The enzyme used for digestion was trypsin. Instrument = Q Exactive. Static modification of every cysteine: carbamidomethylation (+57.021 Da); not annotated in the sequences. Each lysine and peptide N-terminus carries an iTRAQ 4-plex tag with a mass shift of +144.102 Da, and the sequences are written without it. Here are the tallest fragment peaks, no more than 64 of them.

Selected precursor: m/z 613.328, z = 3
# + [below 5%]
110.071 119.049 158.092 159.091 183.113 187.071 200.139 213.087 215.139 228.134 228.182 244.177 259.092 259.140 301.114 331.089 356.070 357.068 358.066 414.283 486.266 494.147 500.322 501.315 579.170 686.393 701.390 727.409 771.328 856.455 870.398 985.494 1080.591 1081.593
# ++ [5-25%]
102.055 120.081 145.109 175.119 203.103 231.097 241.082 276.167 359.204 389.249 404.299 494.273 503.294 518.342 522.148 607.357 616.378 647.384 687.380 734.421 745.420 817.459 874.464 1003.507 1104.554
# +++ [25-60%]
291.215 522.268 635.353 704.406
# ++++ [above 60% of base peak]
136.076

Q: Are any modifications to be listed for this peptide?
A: No, none.

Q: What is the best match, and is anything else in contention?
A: VDYLVTEEEINLTR (prob. 99%)

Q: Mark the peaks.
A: immonium E = 102.055; immonium Y = 136.076; tag ion = 145.109; y1-NH3+ = 158.092; y1+ = 175.119; int(IN-CO) = 200.139; int(TE-CO) = 203.103; int(TE-H2O) = 213.087; int(LT) = 215.139; int(IN) = 228.134; int(TE) = 231.097; int(EE-H2O) = 241.082; b1+ = 244.177; int(EE) = 259.092; y2-NH3+ = 259.140; y2+ = 276.167; b2+ = 359.204; y3+ = 389.249; y4-NH3+ = 486.266; a3+ = 494.273; y4+ = 503.294; b3+ = 522.268; a4+ = 607.357; y5+ = 616.378; b4+ = 635.353; y6-H2O+ = 727.409; b5+ = 734.421; y6+ = 745.420; b6-H2O+ = 817.459; y7-H2O+ = 856.455; y7+ = 874.464; y8-H2O+ = 985.494; y8+ = 1003.507; y9+ = 1104.554

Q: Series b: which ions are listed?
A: b1, b2, b3, b4 and b5.

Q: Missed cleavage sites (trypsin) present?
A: Missed cleavages: none.

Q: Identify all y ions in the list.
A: y1, y2, y3, y4, y5, y6, y7, y8 and y9.

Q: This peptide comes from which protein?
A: Synaptojanin-2-binding protein (Synj2bp, Q9D6K5), residues 5 to 18 (other genes whose proteins hold it: 3).